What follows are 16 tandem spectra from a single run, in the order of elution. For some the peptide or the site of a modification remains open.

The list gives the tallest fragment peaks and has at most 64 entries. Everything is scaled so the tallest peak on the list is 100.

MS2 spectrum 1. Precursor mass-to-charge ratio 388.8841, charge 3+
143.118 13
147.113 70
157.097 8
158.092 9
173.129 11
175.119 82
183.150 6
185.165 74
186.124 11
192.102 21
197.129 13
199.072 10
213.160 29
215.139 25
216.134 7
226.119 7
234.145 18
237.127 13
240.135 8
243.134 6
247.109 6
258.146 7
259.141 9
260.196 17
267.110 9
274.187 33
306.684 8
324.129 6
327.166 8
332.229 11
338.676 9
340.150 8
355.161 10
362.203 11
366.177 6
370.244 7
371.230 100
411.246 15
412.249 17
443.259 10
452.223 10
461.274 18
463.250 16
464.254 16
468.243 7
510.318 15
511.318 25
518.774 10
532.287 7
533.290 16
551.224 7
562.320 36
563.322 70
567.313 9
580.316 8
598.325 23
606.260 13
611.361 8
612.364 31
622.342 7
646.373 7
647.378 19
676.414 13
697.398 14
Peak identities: y1 = 147.113 | y3 = 332.229 | y4 = 461.274 | y5 = 598.325 | y6 = 697.398 | b2 = 157.097 | b4 = 355.161 | b5 = 468.243 | b6 = 567.313 | y4-18 = 443.259 | y5-18 = 580.316 | b3-18 = 226.119 | a3 = 216.134 | a4 = 327.166
Likeliest peptide: GVSE(-18.01)IVHEGKK (45%); GVS(-18.01)EIVHEGKK (40%)
These differ only in where the modification sits.

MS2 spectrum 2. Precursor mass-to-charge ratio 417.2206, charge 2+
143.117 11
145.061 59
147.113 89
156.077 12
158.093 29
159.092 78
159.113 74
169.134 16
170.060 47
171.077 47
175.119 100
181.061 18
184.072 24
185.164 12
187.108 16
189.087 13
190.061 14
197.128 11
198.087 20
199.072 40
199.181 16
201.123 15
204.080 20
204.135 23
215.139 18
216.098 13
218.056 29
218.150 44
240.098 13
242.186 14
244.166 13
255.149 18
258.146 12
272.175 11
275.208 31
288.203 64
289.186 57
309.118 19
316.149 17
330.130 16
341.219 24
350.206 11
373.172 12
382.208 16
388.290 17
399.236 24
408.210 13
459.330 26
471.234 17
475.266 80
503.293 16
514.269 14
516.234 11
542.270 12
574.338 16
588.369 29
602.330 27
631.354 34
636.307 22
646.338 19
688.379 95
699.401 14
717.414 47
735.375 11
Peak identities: y1 = 147.113 | y2 = 218.150 | y3 = 289.186 | y4 = 475.266 | y5 = 574.338 | y6 = 631.354 | y7 = 688.379 | b2 = 145.061 | y2-17 = 201.123 | b3-18 = 184.072 | precursor-17^2 = 408.210 | immonium W = 159.092
Likeliest peptide: GSGGVWAAK as its M+1 isotope (99%)
Modifications: none
Matched intensity: 34%
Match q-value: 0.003

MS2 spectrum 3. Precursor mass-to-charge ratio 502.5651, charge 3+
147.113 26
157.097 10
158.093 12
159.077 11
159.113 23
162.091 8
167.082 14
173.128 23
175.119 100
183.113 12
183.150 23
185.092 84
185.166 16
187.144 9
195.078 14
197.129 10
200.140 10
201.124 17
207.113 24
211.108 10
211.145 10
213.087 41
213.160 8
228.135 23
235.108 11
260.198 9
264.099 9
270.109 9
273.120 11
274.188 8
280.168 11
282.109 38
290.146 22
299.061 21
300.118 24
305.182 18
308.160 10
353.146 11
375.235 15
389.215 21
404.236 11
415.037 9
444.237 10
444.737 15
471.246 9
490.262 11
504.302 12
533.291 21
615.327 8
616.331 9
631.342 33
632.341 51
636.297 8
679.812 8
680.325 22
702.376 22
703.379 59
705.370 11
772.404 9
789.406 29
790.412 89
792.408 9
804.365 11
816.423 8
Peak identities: y1 = 175.119 | y2 = 274.188 | y3 = 375.235 | y4 = 490.262 | y13^2 = 636.297 | y14^2 = 679.812 | b2 = 235.108 | y1-17 = 158.093 | a2 = 207.113 | a3 = 308.160
Likeliest peptide: FSTVAGESGSADTVR, carrying a sodium ion in place of a proton (+21.982 Da) at an undetermined site (40%)

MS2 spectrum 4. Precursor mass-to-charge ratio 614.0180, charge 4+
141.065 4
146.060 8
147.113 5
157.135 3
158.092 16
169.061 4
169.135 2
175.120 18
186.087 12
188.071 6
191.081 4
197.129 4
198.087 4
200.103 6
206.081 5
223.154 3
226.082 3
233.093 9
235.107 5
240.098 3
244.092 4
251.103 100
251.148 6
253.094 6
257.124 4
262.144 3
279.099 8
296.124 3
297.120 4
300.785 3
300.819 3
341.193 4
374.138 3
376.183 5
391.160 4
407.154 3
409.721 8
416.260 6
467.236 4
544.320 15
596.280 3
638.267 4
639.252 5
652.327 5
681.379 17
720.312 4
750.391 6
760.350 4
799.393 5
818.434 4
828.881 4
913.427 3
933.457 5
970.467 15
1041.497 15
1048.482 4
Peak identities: y1 = 175.120 | y3 = 416.260 | y4 = 544.320 | y5 = 681.379 | y5^2 = 341.193 | y6 = 818.434 | y6^2 = 409.721 | y7 = 933.457 | y7^2 = 467.236 | y8 = 1048.482 | y12^2 = 760.350 | y13^2 = 828.881 | b2 = 279.099 | b3 = 407.154 | y1-17 = 158.092 | a2 = 251.103 | internal HL-28 = 223.154 | internal QD = 244.092 | internal HL = 251.148 | internal DH = 253.094 | internal QDF = 391.160
Likeliest peptide: DYQDFQHLDNEN(+0.98)DHHQLQR (75%); DYQDFQHLDN(+0.98)ENDHHQLQR (20%)
These differ only in where the modification sits.

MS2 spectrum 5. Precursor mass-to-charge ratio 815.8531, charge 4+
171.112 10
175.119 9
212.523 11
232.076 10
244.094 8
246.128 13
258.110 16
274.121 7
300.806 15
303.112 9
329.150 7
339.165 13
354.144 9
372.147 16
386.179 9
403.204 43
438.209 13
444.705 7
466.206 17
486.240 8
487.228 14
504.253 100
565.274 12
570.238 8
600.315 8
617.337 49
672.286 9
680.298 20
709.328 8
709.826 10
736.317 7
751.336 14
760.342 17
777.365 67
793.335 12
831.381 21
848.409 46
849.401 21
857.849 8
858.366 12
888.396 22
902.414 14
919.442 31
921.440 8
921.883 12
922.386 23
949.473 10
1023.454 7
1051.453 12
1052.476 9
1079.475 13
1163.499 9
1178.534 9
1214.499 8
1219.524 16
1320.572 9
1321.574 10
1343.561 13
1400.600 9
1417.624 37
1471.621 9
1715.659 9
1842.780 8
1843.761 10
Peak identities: no ion series assigned
Likeliest peptide: no confident match

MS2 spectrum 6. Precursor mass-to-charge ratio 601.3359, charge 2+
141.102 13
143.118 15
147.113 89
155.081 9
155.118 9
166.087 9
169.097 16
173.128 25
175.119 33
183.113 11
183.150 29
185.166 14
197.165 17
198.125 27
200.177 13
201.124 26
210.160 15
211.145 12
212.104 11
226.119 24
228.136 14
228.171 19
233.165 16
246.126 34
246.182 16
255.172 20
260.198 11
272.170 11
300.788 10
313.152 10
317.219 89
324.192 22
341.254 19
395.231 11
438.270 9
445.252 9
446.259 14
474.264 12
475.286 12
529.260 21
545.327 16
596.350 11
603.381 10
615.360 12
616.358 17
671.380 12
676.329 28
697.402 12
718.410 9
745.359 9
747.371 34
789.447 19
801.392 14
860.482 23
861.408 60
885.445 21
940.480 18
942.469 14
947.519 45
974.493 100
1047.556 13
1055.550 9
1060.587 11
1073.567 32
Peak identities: y1 = 147.113 | y2 = 260.198 | y3 = 317.219 | y5 = 529.260 | y6 = 676.329 | y7 = 747.371 | y8 = 861.408 | y9 = 974.493 | y10 = 1073.567 | b2 = 228.171 | b3 = 341.254 | b8 = 885.445 | b9 = 942.469 | b10 = 1055.550 | b2-18 = 210.160 | b2-17 = 211.145 | b4-17 = 438.270 | a2 = 200.177 | internal IN = 228.136
Likeliest peptide: KVINAFN(-17.03)DGLK (70%)

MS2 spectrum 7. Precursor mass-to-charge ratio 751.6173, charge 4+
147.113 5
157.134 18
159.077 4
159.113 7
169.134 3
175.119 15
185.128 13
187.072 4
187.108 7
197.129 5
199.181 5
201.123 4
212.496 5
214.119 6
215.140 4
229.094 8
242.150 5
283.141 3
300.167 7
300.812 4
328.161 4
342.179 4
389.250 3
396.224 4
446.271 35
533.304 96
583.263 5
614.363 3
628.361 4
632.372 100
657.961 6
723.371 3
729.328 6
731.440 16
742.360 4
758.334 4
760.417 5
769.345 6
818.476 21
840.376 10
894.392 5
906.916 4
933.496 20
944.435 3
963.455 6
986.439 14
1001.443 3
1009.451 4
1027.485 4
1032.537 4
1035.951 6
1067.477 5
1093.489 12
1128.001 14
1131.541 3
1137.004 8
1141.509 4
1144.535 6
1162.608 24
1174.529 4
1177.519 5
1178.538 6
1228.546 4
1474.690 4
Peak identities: y1 = 175.119 | y3 = 389.250 | y4 = 446.271 | y5 = 533.304 | y6 = 632.372 | y7 = 731.440 | y8 = 818.476 | y9 = 933.496 | b2 = 185.128 | b3 = 242.150 | b9 = 944.435 | b11 = 1228.546 | b13 = 1474.690 | b18^2 = 986.439 | b18^3 = 657.961 | b20^2 = 1093.489 | b20^3 = 729.328 | b21^2 = 1137.004 | b21^3 = 758.334 | y6-18 = 614.363 | b21-18^2 = 1128.001 | a2 = 157.134 | internal SA = 159.077 | internal SV-28 = 159.113 | internal GE = 187.072 | internal SV = 187.108 | internal TL-18 = 197.129 | internal TL = 215.140 | internal K(+57.02)N = 300.167
Likeliest peptide: LAGEC(+57.02)GGK(+57.02)NFHFVHSSADVDSVVSGTLR (35%); LAGEC(+57.02)GGKNFH(+57.02)FVHSSADVDSVVSGTLR (30%)
These differ only in where the modification sits.

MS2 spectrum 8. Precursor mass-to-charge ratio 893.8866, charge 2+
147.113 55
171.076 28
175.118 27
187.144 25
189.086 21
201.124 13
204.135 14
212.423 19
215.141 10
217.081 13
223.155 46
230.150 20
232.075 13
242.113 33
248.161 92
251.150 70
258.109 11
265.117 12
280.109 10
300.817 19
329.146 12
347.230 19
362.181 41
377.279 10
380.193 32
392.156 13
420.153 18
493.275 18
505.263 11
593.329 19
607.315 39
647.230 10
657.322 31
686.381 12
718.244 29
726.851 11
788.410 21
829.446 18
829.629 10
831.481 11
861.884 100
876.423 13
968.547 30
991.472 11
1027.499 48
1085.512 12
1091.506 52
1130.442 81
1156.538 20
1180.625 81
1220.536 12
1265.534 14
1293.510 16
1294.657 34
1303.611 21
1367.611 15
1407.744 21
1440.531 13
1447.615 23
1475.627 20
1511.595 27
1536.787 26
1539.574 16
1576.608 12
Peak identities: y1 = 147.113 | y2 = 248.161 | y3 = 347.230 | y5 = 657.322 | y9 = 1091.506 | y10 = 1220.536 | y11 = 1367.611 | b2 = 189.086 | b4 = 420.153 | b10 = 1130.442 | b11 = 1293.510 | b12 = 1440.531 | y2-18 = 230.150 | y5-64 = 593.329 | y9-64 = 1027.499 | y11-64 = 1303.611 | b2-18 = 171.076 | b3-18 = 242.113 | a4 = 392.156 | precursor-64^2 = 861.884
Likeliest peptide: TSAC(+57.02)FEPSLDYM(+15.99)VTK plus a sodium ion in place of a proton (+21.982 Da), site not determined (90%)

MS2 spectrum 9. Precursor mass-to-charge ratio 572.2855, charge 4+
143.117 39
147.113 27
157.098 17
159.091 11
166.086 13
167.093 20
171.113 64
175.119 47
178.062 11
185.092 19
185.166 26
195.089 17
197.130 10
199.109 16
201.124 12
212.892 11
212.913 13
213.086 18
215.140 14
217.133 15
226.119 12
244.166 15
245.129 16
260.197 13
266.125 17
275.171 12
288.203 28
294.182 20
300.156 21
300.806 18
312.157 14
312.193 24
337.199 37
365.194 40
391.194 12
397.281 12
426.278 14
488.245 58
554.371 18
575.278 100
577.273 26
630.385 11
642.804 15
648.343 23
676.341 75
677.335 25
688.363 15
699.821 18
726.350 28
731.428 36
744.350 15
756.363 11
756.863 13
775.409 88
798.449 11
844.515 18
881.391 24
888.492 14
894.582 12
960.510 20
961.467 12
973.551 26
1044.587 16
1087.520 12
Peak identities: no ion series assigned
Likeliest peptide: unassigned

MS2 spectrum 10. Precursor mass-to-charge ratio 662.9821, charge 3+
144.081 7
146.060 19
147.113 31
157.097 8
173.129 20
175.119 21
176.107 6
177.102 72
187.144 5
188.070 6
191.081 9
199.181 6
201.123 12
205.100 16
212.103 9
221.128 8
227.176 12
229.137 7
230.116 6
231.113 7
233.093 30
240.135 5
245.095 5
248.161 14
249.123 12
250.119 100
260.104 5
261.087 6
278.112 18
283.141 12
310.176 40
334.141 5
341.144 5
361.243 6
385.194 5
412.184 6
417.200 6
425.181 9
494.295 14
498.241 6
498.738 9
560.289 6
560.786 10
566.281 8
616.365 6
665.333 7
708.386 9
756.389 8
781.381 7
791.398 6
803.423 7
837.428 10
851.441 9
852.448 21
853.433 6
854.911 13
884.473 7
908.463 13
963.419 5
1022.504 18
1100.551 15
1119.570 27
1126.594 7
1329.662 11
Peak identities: y1 = 147.113 | y2 = 310.176 | y4 = 494.295 | y6 = 756.389 | y7 = 884.473 | y9 = 1100.551 | y11 = 1329.662 | y11^2 = 665.333 | y13^2 = 781.381 | y14^2 = 854.911 | b2 = 278.112 | b3 = 425.181 | b2-18 = 260.104 | b2-17 = 261.087 | a2 = 250.119 | internal TMT = 334.141 | internal YFT = 412.184
Likeliest peptide: NYFTMTQSEKFDAIYK as its M+1 isotope (99%)
Modifications: none
Matched intensity: 36%
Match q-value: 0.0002

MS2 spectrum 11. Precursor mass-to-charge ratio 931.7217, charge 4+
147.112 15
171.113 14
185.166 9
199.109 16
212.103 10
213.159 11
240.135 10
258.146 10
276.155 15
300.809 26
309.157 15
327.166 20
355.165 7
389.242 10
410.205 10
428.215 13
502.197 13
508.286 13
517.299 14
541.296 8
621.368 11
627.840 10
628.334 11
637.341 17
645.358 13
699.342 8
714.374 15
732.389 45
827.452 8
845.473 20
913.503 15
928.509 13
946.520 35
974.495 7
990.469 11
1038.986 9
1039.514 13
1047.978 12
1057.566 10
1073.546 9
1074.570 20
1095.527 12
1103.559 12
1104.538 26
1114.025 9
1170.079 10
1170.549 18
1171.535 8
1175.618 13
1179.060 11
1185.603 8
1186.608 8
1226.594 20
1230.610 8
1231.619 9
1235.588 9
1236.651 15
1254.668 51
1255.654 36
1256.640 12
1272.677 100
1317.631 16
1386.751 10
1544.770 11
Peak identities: y1 = 147.112 | y2 = 276.155 | y3 = 389.242 | y5 = 517.299 | y6 = 645.358 | y7 = 732.389 | y8 = 845.473 | y9 = 946.520 | y10 = 1074.570 | y11 = 1175.618 | y12 = 1272.677 | b2 = 213.159 | b5 = 508.286 | b6 = 621.368 | b9 = 974.495 | b12 = 1317.631 | b15 = 1544.770 | b21^2 = 1047.978 | b22^2 = 1104.538 | b24^2 = 1226.594 | y2-18 = 258.146 | y6-17 = 628.334 | y7-18 = 714.374 | y8-18 = 827.452 | y9-18 = 928.509 | y10-17 = 1057.566 | y12-18 = 1254.668 | y12-17 = 1255.654 | y12-18^2 = 627.840 | b21-18^2 = 1038.986 | b22-18^2 = 1095.527 | a2 = 185.166 | internal PT-28 = 171.113 | internal PT = 199.109 | internal PTQ-18 = 309.157 | internal PTQ = 327.166 | internal PTQT = 428.215 | internal PTQTI = 541.296
Likeliest peptide: VISHAISEHVEDAGVHSGD(-18.01)ATLMLPTQTISQGAIEK (45%); VISHAISEHVEDAGVHSGDAT(-18.01)LMLPTQTISQGAIEK (25%); VISHAISEHVEDAGVHS(-18.01)GDATLMLPTQTISQGAIEK (10%)
These differ only in where the modification sits.

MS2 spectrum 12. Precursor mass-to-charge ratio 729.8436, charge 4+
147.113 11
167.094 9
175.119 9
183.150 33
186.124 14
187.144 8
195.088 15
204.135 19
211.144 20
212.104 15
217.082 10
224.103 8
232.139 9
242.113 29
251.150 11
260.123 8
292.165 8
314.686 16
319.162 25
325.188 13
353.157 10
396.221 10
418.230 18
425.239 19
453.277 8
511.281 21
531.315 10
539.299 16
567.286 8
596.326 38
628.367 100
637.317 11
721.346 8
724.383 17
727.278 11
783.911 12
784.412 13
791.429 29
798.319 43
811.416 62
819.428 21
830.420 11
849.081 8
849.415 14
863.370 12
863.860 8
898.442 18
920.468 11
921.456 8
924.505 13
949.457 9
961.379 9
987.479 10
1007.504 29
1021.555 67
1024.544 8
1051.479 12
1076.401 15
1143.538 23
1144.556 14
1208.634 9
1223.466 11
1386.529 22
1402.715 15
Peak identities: y1 = 147.113 | y2 = 204.135 | y3 = 319.162 | y4 = 418.230 | y5 = 531.315 | y6 = 628.367 | y6^2 = 314.686 | y7 = 791.429 | y7^2 = 396.221 | y8 = 920.468 | y9 = 1007.504 | y11^2 = 596.326 | y13 = 1402.715 | b3 = 353.157 | b6 = 727.278 | b7 = 798.319 | b8 = 961.379 | b9 = 1076.401 | b10 = 1223.466 | b11 = 1386.529 | b14^2 = 863.370 | y2-18 = 186.124 | internal PL-28 = 183.150 | internal PL = 211.144 | internal PN = 212.104 | internal SE = 217.082 | internal YK = 292.165 | internal PNL = 325.188 | internal PLVD = 425.239
Likeliest peptide: GTH(+57.02)MENAYDFYKPNLASEYPLVDGK (50%); (+57.02)-GTHMENAYDFYKPNLASEYPLVDGK (25%)
These differ only in where the modification sits.

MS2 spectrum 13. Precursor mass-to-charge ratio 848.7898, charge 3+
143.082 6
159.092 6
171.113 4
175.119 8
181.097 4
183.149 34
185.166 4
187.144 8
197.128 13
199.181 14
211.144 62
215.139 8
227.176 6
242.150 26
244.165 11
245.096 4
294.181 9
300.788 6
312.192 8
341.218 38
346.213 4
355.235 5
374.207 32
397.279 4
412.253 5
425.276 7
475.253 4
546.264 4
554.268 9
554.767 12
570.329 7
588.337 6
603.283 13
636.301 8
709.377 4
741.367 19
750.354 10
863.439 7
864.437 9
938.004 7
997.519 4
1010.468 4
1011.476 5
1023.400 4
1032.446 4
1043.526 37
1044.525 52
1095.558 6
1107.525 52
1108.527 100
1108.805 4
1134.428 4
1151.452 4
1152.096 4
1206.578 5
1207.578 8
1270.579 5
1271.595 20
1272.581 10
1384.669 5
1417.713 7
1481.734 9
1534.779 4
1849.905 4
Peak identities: y2 = 244.165 | y3 = 341.218 | y3^2 = 171.113 | y4 = 412.253 | y9 = 997.519 | y16^2 = 938.004 | y18^2 = 1095.558 | y19^2 = 1152.096 | b2 = 143.082 | b3 = 242.150 | b4 = 355.235 | b12-17 = 1417.713 | immonium W = 159.092
Likeliest peptide: AAVLWEPH(+57.02)KPFTIEDIEVAPPK (20%); AAVLWEPHK(+57.02)PFTIEDIEVAPPK (15%)
These differ only in where the modification sits.

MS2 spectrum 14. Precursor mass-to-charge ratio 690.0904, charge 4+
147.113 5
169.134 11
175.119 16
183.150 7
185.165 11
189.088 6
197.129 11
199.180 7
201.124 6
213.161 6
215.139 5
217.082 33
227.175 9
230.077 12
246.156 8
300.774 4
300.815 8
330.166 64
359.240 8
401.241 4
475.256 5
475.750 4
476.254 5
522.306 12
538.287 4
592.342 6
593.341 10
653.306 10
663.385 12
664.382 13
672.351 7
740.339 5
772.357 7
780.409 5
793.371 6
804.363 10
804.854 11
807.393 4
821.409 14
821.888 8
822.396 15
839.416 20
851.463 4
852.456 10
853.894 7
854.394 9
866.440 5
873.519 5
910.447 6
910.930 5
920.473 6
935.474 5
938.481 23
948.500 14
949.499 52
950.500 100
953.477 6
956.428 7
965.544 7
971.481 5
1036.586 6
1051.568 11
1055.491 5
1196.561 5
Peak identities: no ion series assigned
Likeliest peptide: no reliable match

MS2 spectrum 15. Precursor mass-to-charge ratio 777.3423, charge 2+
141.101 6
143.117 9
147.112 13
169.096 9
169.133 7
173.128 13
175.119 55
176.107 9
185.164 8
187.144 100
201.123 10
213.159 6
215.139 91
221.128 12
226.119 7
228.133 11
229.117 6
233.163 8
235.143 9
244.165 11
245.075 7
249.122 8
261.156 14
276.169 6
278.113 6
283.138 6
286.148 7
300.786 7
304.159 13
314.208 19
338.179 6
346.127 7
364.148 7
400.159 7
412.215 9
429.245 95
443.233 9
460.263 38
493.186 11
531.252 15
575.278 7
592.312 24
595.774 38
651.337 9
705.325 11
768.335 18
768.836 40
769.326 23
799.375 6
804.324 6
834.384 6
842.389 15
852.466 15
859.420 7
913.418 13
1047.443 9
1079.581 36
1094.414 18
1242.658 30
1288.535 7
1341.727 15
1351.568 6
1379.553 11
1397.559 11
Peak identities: y1 = 175.119 | y2 = 304.159 | y3 = 460.263 | y4 = 575.278 | y6 = 859.420 | y8^2 = 531.252 | y9^2 = 595.774 | b2 = 249.122 | b3 = 364.148 | b4 = 493.186 | b9 = 1094.414 | b11 = 1379.553 | y2-18 = 286.148 | y3-17 = 443.233 | y5-17 = 705.325 | y6-17 = 842.389 | y7-17 = 913.418 | y10-17 = 1288.535 | a2 = 221.128 | a11 = 1351.568 | precursor-18^2 = 768.335 | precursor-17^2 = 768.836 | internal HFD = 400.159
Likeliest peptide: FTDEMAHFDRER (99%)
Modifications: none
Matched intensity: 34%
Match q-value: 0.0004

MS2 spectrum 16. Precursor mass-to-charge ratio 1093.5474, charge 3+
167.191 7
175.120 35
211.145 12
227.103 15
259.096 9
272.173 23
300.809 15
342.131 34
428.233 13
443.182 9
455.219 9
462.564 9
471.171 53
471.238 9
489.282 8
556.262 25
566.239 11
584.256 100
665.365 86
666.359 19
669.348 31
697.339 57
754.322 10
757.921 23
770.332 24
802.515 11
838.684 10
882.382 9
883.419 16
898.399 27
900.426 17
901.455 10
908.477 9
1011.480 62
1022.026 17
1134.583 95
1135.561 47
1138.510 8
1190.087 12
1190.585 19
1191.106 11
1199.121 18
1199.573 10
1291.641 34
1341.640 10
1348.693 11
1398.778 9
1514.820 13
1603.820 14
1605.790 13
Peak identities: y1 = 175.120 | y5 = 665.365 | y13 = 1514.820 | y13^2 = 757.921 | y16^2 = 908.477 | y20^2 = 1134.583 | y22^2 = 1291.641 | b2 = 211.145 | b4 = 455.219 | b5 = 584.256 | b6 = 697.339 | b7 = 883.419 | b8 = 1011.480 | y21-17^2 = 1190.087 | b5-18 = 566.239 | b21-18^2 = 1190.585 | b21-17^2 = 1191.106 | a5 = 556.262 | a6 = 669.348 | internal PE = 227.103 | internal PED = 342.131 | internal IWQ = 428.233 | internal PEDE = 471.171 | internal PEDEIW = 770.332
Likeliest peptide: IPEDEIWQPEPESVDVPARPITN(+0.98)TFLER (85%)
Modifications: deamidation on N23
Matched intensity: 69%
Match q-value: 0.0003

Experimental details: This sample is of Rattus norvegicus origin. Experimental condition: strain: Sprague-Dawley; material: liver; treatment: none (standard diet alone); dose: 0 mg/kg body weight; medium: standard diet; time: 12 weeks. Enzyme: trypsin. Tandem mass spectra were obtained on Q Exactive by means of HCD fragmentation.